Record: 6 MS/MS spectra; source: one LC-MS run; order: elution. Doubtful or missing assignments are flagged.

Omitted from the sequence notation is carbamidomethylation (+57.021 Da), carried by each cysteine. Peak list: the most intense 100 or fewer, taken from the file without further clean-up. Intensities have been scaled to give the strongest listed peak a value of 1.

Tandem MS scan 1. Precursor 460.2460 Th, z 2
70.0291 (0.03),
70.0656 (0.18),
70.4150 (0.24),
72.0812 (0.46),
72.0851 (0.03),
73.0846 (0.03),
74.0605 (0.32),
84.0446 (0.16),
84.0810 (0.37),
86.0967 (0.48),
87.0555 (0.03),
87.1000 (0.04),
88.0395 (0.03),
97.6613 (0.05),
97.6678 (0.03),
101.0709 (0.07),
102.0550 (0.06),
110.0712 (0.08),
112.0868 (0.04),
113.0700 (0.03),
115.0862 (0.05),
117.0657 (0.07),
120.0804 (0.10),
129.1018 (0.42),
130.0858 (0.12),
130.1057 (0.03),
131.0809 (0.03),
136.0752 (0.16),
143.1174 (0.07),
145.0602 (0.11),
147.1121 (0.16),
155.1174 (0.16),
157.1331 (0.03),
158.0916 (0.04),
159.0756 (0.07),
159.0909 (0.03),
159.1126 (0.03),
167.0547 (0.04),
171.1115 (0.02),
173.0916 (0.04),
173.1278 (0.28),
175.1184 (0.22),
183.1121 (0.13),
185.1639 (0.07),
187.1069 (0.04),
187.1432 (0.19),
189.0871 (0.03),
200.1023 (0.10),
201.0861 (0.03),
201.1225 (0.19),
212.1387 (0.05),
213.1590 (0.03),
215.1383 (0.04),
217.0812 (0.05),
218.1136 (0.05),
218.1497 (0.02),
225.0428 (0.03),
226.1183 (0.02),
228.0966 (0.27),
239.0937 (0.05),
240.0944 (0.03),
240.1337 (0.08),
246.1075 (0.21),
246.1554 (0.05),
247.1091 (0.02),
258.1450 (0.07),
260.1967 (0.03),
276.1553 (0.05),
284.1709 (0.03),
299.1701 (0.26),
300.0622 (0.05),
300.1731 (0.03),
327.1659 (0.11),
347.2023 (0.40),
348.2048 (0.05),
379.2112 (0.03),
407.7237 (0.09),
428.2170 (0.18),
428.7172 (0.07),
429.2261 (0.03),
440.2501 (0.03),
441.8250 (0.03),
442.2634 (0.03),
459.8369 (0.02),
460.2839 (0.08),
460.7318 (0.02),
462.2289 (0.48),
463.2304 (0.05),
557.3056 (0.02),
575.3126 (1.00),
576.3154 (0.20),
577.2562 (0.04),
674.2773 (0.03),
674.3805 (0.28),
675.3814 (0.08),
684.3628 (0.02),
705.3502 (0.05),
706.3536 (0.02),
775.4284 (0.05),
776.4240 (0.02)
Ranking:
  SGTVLDTAR 99%
Modified residues: none
Molecular formula: C37H66N12O15
Peak annotations: 175.12 (y1) | 246.16 (y2) | 347.20 (y3) | 462.23 (y4) | 575.31 (y5) | 674.38 (y6) | 775.43 (y7) | 145.06 (b2) | 246.11 (b3) | 158.09 (y1-NH3) | 557.31 (y5-H2O) | 379.21 (y7-H2O++) | 407.72 (y8-H2O++) | 228.10 (b3-H2O) | 327.17 (b4-H2O) | 440.25 (b5-H2O) | 117.07 (a2) | 218.11 (a3) | 131.08 (internal GT-CO) | 159.08 (internal GT) | 173.09 (internal TA) | 173.13 (internal TV-CO) | 183.11 (internal TV-H2O) | 185.16 (internal VL-CO) | 189.09 (internal DT-CO) | 201.12 (internal TV) | 213.16 (internal VL) | 217.08 (internal DT) | 240.13 (internal GTV-H2O) | 258.15 (internal GTV) | 72.08 (immonium V) | 74.06 (immonium T) | 86.10 (immonium L/I) | 88.04 (immonium D) | 112.09 (immonium R-NH3) | 73.08 (immonium V 13C) | 87.10 (immonium L/I 13C) | 247.11 (b3 13C) | 348.20 (y3 13C) | 463.23 (y4 13C) | 576.32 (y5 13C) | 675.38 (y6 13C)

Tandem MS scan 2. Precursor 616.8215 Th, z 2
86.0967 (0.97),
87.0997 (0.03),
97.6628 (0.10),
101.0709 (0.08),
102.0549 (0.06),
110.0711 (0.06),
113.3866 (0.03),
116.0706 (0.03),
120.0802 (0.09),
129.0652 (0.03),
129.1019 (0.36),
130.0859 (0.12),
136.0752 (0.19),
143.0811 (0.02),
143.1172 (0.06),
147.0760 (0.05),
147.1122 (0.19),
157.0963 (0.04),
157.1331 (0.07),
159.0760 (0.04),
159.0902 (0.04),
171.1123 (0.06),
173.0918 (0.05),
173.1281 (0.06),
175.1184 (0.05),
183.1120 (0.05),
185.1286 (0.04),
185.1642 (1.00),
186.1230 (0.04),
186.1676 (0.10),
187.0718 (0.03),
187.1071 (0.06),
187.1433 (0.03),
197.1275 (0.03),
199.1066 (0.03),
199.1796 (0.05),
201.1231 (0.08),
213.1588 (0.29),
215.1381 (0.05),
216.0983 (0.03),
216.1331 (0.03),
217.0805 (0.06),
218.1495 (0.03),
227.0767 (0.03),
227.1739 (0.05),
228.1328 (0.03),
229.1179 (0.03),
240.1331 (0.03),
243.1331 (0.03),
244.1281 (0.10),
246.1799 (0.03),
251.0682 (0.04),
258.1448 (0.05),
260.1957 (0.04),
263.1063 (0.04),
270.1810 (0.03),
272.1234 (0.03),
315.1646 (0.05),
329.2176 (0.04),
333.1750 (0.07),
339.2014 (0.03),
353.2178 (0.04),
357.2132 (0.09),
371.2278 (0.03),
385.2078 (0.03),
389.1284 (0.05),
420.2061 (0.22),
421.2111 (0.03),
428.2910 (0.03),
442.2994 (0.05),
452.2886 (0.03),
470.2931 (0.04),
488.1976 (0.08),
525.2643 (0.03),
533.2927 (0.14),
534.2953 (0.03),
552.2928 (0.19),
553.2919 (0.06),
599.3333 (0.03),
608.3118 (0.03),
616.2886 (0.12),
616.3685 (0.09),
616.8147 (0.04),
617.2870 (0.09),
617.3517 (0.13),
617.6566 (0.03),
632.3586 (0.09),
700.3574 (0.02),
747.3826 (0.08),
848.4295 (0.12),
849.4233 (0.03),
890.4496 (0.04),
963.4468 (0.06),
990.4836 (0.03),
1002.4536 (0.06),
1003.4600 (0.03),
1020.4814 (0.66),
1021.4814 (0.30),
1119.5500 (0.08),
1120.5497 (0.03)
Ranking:
  LVGDTDVISGEK 99%
Modified residues: none
Molecular formula: C52H89N13O21
Peak annotations: 147.11 (y1) | 333.18 (y3) | 420.21 (y4) | 533.29 (y5) | 632.36 (y6) | 747.38 (y7) | 848.43 (y8) | 963.45 (y9) | 1020.48 (y10) | 1119.55 (y11) | 213.16 (b2) | 270.18 (b3) | 385.21 (b4) | 700.36 (b7) | 129.10 (y1-H2O) | 130.09 (y1-NH3) | 258.14 (y2-H2O) | 315.16 (y3-H2O) | 185.16 (a2) | 357.21 (a4) | 608.31 (precursor-NH3++) | 157.10 (internal VG) | 159.08 (internal GE-CO) | 173.13 (internal IS-CO) | 183.11 (internal IS-H2O) | 187.07 (internal GE) | 201.12 (internal IS) | 217.08 (internal DT) | 272.12 (internal VGD) | 389.13 (internal GDTD) | 86.10 (immonium L/I) | 102.05 (immonium E) | 87.10 (immonium L/I 13C) | 186.17 (a2 13C) | 421.21 (y4 13C) | 534.30 (y5 13C) | 1021.48 (y10 13C) | 1120.55 (y11 13C)

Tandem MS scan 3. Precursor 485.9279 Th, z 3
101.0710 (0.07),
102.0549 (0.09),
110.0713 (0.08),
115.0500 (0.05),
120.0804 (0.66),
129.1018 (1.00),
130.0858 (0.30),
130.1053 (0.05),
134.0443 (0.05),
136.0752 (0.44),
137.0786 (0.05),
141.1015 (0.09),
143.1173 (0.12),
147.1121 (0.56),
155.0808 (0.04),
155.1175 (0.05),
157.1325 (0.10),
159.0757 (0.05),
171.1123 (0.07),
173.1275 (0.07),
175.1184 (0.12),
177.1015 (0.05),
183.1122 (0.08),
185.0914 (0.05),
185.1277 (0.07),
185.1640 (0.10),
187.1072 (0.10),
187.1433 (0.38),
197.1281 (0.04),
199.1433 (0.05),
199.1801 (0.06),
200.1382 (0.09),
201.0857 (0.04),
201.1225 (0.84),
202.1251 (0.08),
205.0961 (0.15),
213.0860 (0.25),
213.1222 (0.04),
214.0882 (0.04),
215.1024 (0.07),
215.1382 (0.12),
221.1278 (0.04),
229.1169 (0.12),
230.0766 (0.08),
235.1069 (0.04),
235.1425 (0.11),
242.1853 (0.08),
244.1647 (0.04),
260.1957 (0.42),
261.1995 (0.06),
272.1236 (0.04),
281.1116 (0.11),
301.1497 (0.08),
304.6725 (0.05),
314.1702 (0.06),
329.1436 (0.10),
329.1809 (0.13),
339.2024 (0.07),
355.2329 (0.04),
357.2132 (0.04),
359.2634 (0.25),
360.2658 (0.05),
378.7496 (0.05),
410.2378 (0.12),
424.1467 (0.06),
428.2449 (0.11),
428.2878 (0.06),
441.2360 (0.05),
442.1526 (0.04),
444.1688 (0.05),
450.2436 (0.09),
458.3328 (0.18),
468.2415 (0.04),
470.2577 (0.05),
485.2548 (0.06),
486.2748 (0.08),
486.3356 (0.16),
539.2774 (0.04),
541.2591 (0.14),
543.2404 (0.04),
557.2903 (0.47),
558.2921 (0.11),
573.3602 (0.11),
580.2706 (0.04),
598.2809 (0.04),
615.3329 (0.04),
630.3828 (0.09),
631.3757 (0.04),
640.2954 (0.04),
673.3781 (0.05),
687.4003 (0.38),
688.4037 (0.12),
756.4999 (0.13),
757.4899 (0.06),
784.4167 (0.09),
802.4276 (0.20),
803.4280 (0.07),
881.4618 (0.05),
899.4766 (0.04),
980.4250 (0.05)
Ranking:
  N[+0.9840]LKAQ[+0.9840]PDGGDVVLK 98%
Modified residues: deamidation on N1 and deamidation on Q5
Molecular formula: C63H106N16O23
Peak annotations: 147.11 (y1) | 260.20 (y2) | 359.26 (y3) | 458.33 (y4) | 573.36 (y5) | 630.38 (y6) | 687.40 (y7) | 802.43 (y8) | 899.48 (y9) | 450.24 (y9++) | 229.12 (b2) | 357.21 (b3) | 428.24 (b4) | 557.29 (b5) | 129.10 (y1-H2O) | 130.09 (y1-NH3) | 242.19 (y2-H2O) | 784.42 (y8-H2O) | 881.46 (y9-H2O) | 441.24 (y9-H2O++) | 339.20 (b3-H2O) | 410.24 (b4-H2O) | 539.28 (b5-H2O) | 980.43 (b10-H2O) | 201.12 (a2) | 230.08 (internal DGG) | 272.12 (internal GDV) | 314.17 (internal DVV) | 329.14 (internal GGDV) | 329.18 (internal KAQ[+0.9840]) | 442.15 (internal PDGGD) | 130.11 (y1-H2O 13C) | 202.13 (a2 13C) | 261.20 (y2 13C) | 360.27 (y3 13C) | 558.29 (b5 13C) | 688.40 (y7 13C) | 803.43 (y8 13C)

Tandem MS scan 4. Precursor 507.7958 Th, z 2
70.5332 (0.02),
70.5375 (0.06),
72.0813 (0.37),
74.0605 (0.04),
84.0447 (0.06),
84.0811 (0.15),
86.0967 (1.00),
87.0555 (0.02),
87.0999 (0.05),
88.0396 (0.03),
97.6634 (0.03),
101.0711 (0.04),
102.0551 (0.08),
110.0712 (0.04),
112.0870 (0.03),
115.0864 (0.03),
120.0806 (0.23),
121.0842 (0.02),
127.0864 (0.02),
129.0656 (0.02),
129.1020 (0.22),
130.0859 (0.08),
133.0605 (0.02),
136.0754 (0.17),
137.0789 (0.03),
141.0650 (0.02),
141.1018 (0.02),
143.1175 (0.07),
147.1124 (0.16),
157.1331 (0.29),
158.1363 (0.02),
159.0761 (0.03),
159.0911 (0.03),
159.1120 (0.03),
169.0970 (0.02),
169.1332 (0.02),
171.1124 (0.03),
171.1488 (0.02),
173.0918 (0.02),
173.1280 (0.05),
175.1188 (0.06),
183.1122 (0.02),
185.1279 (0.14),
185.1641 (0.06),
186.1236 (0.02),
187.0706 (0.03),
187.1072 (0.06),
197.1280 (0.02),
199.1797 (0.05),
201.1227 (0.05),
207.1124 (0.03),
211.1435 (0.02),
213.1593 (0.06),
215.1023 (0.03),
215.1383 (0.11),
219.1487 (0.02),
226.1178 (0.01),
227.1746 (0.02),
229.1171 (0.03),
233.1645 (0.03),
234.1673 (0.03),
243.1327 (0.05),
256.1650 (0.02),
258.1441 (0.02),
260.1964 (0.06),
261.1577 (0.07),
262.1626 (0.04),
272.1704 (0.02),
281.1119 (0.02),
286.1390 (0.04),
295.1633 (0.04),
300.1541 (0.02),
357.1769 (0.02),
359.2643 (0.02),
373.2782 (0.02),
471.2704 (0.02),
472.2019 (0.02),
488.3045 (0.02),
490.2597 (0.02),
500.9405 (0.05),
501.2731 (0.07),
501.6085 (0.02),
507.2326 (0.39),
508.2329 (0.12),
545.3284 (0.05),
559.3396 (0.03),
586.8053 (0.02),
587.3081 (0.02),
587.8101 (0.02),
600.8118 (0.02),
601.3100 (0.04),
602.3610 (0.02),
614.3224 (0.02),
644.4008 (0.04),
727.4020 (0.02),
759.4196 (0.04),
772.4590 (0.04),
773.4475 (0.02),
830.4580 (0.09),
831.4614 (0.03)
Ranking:
  ALN[+0.9840]DGLGIIK 85%
  other 15%
Modified residues: deamidation on N3
Molecular formula: C45H79N11O15
Peak annotations: 147.11 (y1) | 260.20 (y2) | 373.28 (y3) | 830.46 (y8) | 185.13 (b2) | 300.15 (b3) | 472.20 (b5) | 129.10 (y1-H2O) | 130.09 (y1-NH3) | 157.13 (a2) | 286.14 (internal DGL) | 84.08 (immonium K-NH3) | 86.10 (immonium L/I) | 88.04 (immonium D) | 87.10 (immonium L/I 13C) | 158.14 (a2 13C) | 831.46 (y8 13C)

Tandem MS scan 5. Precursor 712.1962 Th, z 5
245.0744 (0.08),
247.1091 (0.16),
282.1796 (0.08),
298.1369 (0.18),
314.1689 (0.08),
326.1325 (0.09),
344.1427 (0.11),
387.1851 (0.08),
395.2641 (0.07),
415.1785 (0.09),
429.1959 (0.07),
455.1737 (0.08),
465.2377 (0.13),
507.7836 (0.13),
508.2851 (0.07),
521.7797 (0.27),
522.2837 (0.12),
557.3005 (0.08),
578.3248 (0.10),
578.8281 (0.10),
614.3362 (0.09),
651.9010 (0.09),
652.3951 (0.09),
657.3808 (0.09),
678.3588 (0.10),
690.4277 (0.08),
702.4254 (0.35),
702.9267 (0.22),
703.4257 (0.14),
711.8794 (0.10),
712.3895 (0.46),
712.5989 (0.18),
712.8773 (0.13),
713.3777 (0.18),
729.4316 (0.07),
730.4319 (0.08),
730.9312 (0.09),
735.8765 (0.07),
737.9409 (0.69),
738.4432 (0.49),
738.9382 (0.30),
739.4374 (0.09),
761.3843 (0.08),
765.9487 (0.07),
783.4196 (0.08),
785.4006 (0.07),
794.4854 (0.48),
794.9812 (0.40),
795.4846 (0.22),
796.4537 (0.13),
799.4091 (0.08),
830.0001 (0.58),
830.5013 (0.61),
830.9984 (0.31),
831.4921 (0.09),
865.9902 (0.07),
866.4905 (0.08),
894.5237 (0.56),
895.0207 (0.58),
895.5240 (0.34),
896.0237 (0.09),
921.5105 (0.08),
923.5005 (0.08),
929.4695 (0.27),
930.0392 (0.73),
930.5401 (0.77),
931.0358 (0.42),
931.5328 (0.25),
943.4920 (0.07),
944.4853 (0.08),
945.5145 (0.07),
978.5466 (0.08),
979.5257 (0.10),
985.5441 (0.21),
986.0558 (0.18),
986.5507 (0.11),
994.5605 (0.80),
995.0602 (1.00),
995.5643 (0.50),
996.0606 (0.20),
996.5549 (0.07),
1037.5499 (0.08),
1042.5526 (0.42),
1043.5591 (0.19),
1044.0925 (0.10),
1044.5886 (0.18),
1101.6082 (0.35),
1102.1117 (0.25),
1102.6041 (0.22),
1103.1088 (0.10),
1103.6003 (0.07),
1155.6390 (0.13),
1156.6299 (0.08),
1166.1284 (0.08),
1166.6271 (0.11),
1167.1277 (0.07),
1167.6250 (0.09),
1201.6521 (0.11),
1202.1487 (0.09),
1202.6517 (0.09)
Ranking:
  VMQ[+0.9840]TGKPLAIIAEDVEAEALATLVVNRIRGTFK via the M+2 peak 50%
  VMQTGKPLAIIAEDVEAEALATLVVNRIRGTFK via the M+3 peak 40%
Peak annotations (best match): 651.90 (y11++) | 702.43 (y12++) | 737.94 (y13++) | 794.49 (y14++) | 830.00 (y15++) | 894.52 (y16++) | 930.04 (y17++) | 994.56 (y18++) | 1044.09 (y19++) | 1101.61 (y20++) | 1166.13 (y21++) | 1201.65 (y22++) | 945.51 (b27+++) | 729.43 (y13-NH3++) | 985.54 (y18-H2O++) | 245.07 (internal ED) | 282.18 (internal PLA) | 314.17 (internal IAE) | 326.13 (internal EDV-H2O) | 344.14 (internal EDV) | 395.26 (internal PLAI) | 415.18 (internal AEDV) | 429.20 (internal IAED) | 702.93 (y12++ 13C) | 703.43 (y12++ 13C2) | 738.44 (y13++ 13C) | 738.94 (y13++ 13C2) | 739.44 (y13++ 13C3) | 794.98 (y14++ 13C) | 795.48 (y14++ 13C2) | 830.50 (y15++ 13C) | 831.00 (y15++ 13C2) | 895.02 (y16++ 13C) | 895.52 (y16++ 13C2) | 896.02 (y16++ 13C3) | 930.54 (y17++ 13C) | 931.04 (y17++ 13C2) | 931.53 (y17++ 13C3) | 995.06 (y18++ 13C) | 995.56 (y18++ 13C2) | 996.06 (y18++ 13C3) | 1044.59 (y19++ 13C) | 1102.11 (y20++ 13C) | 1102.60 (y20++ 13C2) | 1103.11 (y20++ 13C3) | 1166.63 (y21++ 13C) | 1167.13 (y21++ 13C2) | 1167.63 (y21++ 13C3) | 1202.15 (y22++ 13C) | 1202.65 (y22++ 13C2)

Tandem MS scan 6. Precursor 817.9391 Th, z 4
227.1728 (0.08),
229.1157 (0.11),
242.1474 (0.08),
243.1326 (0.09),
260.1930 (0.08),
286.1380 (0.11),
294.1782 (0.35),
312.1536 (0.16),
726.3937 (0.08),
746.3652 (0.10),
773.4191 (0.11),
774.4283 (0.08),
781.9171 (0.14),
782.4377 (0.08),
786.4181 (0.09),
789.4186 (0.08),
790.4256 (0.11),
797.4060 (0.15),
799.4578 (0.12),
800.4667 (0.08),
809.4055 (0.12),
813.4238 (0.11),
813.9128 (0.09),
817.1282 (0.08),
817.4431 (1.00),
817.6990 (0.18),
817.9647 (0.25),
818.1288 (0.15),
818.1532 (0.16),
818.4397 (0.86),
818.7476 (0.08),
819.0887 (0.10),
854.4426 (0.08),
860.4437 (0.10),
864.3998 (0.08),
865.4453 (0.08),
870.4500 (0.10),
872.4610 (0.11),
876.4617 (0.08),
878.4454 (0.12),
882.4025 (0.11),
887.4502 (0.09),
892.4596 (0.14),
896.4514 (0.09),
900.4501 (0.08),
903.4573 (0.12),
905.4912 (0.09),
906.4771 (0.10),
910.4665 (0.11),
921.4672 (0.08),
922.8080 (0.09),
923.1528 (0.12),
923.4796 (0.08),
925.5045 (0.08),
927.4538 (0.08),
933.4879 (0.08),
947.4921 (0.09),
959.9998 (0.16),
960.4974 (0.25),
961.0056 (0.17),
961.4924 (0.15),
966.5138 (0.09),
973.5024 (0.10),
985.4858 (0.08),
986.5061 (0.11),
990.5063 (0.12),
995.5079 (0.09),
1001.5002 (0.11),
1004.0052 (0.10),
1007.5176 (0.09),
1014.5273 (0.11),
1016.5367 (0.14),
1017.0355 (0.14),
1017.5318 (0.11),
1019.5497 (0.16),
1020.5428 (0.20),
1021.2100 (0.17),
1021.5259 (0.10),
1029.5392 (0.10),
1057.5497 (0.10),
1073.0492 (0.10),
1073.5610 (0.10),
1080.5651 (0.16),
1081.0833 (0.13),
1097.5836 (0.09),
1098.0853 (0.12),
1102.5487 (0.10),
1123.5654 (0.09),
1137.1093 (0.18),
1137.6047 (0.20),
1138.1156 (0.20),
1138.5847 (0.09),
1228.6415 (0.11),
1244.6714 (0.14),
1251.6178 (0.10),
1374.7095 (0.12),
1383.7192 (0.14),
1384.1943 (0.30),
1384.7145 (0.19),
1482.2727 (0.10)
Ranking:
  AHPDIFNSLLQILDEGRLTDAQGRVVDFK via the M+1 peak 90%
Modified residues: none
Molecular formula: C145H231N41O45
Peak annotations: 294.18 (y2) | 1019.55 (y9) | 903.46 (y16++) | 960.00 (y17++) | 1016.54 (y18++) | 1080.57 (y19++) | 1137.11 (y20++) | 1020.54 (y27+++) | 882.40 (b8) | 995.51 (b9) | 789.42 (b14++) | 960.50 (b17++) | 1007.52 (y18-H2O++) | 1228.64 (y22-NH3++) | 864.40 (b8-H2O) | 813.42 (precursor-NH3++++) | 961.01 (b17++ 13C) | 1017.04 (y18++ 13C) | 1017.53 (y18++ 13C2) | 1137.60 (y20++ 13C) | 1138.12 (y20++ 13C2)

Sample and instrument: The sample: organism: Homo sapiens; material: dental calculus (archaeological). Enzyme: trypsin. Precursors were fragmented using HCD; instrument: Q Exactive Plus.